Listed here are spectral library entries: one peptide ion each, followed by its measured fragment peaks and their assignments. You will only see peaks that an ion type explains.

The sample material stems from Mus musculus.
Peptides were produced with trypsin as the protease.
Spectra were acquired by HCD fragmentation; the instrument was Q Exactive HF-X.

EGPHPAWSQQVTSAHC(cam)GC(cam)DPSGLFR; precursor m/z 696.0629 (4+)
101.071 29 imm(Q)
110.072 14 imm(H)
159.077 12 a2
159.092 17 imm(W)
175.119 12 y1
216.098 17 int SQ
338.693 20 y6++
397.183 9 int TSAH
421.184 15 b4
486.720 10 b9-H2O++
492.294 14 y4
495.726 11 b9++
559.755 17 b10++
571.259 20 b6-H2O
579.327 14 y5
589.273 12 b6
653.278 25 y11++
676.379 88 y6
688.795 9 y12++
732.311 20 y13++
757.343 100 b7-H2O
775.352 32 b7
782.835 96 y14++
832.370 54 y15++
844.374 17 b8-H2O
862.385 22 b8
887.889 29 y16-NH3++
896.400 19 y16++
972.430 10 b9-H2O
990.445 18 b9
1008.459 17 y9
1118.503 12 b10
1168.491 18 y10
Confidence: secure, 99%

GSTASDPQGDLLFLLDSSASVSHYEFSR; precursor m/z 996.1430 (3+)
120.081 16 imm(F)
136.076 18 imm(Y)
173.092 16 int TA
199.179 8 int LL-CO
226.119 14 int PQ
227.177 8 int LL
228.099 49 b3-H2O
299.134 34 b4-H2O
317.146 11 b4
375.154 8 int TASD
398.170 19 int DPQG
501.194 20 b6-H2O
519.205 15 b6
538.266 8 y4
624.337 12 int PQGDLL
678.811 10 y12++
701.327 12 y5
838.384 12 y6
922.940 19 y16++
925.410 31 y7
979.488 12 y17++
1111.505 19 y9
1122.058 17 y20++
1186.073 11 y21++
1225.595 12 y22-H2O++
1234.618 100 y22++
1292.127 16 y23++
1356.626 10 y12
1471.646 17 y13
Confidence: secure, 99%

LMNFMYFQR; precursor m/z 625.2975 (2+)
104.053 4 imm(M)
120.081 100 imm(F)
175.119 7 y1
217.137 29 a2
245.132 10 b2
359.173 12 b3
393.161 4 int MNF
450.246 7 y3
506.240 7 b4
613.310 17 y4
744.350 20 y5
891.420 14 y6
988.437 5 y7-NH3
1005.462 33 y7
1136.506 5 y8
Confidence: secure, 99%

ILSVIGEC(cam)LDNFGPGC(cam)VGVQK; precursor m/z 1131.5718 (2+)
101.071 23 imm(Q)
120.082 12 imm(F)
129.103 14 y1-H2O
147.114 19 y1
199.181 20 a2
227.176 29 b2
258.147 17 y2-NH3
275.171 27 y2
282.184 16 int LSV-H2O
296.197 40 b3-H2O
300.158 11 int IGE
300.194 23 int LSV
314.210 31 b3
385.283 20 a4
395.266 64 b4-H2O
413.278 55 b4
431.265 65 y4
530.334 24 y5
844.439 70 y8
901.454 100 y9
925.438 13 y17++
1048.535 22 y10
1123.078 13 p-NH3++
1145.566 40 y11-NH3
1162.584 23 y11
1277.587 25 y12
1390.678 15 y13
1736.766 25 y16
Confidence: secure, 99%